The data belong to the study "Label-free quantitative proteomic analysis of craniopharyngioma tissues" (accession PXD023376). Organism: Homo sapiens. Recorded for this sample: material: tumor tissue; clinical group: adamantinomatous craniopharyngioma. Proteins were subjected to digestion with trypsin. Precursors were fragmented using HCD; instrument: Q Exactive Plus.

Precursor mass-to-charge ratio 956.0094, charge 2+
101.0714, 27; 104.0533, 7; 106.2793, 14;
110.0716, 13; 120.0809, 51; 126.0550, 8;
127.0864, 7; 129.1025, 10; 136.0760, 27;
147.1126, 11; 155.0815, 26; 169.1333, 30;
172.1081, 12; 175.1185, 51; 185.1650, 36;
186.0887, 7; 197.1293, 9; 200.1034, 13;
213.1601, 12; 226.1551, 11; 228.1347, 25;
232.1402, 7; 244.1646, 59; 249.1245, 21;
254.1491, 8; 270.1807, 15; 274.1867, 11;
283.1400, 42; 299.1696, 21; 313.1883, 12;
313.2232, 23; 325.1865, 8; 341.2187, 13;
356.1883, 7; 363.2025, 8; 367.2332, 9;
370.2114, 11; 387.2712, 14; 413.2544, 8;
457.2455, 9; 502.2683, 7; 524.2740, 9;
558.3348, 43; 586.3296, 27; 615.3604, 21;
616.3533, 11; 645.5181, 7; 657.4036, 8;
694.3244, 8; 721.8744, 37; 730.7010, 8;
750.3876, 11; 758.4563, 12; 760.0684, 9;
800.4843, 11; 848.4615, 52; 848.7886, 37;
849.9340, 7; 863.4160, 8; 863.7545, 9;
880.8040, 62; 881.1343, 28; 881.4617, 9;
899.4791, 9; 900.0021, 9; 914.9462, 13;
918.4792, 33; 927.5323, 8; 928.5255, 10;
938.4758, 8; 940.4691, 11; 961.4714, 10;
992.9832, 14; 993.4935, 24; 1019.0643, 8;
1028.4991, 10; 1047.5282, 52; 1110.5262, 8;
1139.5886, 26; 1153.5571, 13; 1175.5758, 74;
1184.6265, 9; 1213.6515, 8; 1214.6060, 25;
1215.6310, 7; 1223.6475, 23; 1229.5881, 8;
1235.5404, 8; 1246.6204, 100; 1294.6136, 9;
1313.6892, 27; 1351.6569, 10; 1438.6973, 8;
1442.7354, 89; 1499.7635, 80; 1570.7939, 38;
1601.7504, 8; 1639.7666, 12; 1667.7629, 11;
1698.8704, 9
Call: LVGAAGPVAQEC(+57.02)TVGNIVR (secure)
Elemental formula: C81H139N25O26S
Precursor mass error: -0.1 ppm
Explained intensity: 46%
Bonds covered: 16 of 18
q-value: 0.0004
Taxon: Homo sapiens
Termini: one end was not made by the enzyme
Peak annotations: [(101.0714, "Q immonium"), (175.1185, "y1"), (185.1650, "a2"), (200.1034, "internal GAA"), (213.1601, "b2"), (228.1347, "internal VGA"), (254.1491, "internal GPV"), (270.1807, "b3"), (274.1867, "y2"), (299.1696, "internal VAQ"), (313.2232, "a4"), (325.1865, "internal AGPV"), (341.2187, "b4"), (387.2712, "y3"), (524.2740, "y9^2"), (558.3348, "y5"), (657.4036, "y6"), (721.8744, "y13^2"), (750.3876, "y14^2"), (758.4563, "y7"), (849.9340, "y17^2"), (899.4791, "y18^2"), (918.4792, "y8"), (1047.5282, "y9"), (1153.5571, "b12"), (1175.5758, "y10"), (1229.5881, "y11-NH3"), (1246.6204, "y11"), (1442.7354, "y13"), (1499.7635, "y14"), (1570.7939, "y15"), (1698.8704, "y17")]